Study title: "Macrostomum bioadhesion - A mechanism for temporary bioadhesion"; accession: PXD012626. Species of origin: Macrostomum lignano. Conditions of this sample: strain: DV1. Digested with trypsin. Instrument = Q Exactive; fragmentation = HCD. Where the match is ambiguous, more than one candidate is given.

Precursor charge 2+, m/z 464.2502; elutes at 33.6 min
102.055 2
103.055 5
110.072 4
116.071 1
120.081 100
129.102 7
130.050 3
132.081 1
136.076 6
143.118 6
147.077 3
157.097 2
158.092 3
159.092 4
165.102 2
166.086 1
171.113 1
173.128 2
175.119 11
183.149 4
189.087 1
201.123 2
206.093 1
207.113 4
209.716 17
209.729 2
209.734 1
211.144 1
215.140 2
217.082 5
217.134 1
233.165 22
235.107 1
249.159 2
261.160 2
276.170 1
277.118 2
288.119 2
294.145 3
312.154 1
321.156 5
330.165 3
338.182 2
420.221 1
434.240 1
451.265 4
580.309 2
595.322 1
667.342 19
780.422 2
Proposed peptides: {"FISELYR": 0.99}
Modifications: none; Elemental formula: C44H66N10O12; Calculated monoisotopic mass: 926.4862 Da; Precursor mass error: -0.3 ppm; Bonds covered: 6 of 6; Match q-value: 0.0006; Precursor neutral mass: 926.486 Da; Residues the ladder does not order: none
Marked peaks: 120.081 [imm F] | 233.165 [a2] | 667.342 [y5] | 175.119 [y1] | 136.076 [imm Y] | 321.156 [y2-17] | 217.082 [SE internal] | 451.265 [y3] | 330.165 [ISE internal] | 158.092 [y1-17] | 338.182 [y2] | 780.422 [y6] | 261.160 [b2] | 201.123 [IS internal] | 102.055 [imm E] | 173.128 [IS-28 internal] | 580.309 [y4] | 434.240 [y3-17] | 189.087 [SE-28 internal] | 312.154 [ISE-18 internal]